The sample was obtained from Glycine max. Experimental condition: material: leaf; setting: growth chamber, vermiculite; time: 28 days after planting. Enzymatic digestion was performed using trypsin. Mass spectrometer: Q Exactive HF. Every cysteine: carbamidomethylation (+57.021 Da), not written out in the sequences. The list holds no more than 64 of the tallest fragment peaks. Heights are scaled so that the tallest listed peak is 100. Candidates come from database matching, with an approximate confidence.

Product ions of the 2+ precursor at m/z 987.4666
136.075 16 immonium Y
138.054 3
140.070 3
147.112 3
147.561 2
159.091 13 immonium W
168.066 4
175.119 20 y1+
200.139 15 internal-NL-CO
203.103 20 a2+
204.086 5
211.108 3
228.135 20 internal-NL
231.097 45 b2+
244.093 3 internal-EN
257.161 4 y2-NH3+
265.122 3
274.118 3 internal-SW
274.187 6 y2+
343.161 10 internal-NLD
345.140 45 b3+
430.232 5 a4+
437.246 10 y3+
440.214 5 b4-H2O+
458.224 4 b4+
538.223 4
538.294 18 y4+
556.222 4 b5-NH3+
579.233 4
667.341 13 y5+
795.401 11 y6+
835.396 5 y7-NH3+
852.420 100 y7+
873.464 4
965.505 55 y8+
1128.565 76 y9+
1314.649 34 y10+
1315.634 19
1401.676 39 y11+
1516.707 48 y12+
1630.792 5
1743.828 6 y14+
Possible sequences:
1. TENLDSWYLGQETYVR | confident
PTMs: none
Error: +1.0 ppm
Bonds covered: 14 of 15
Precursor neutral mass: 1972.919 Da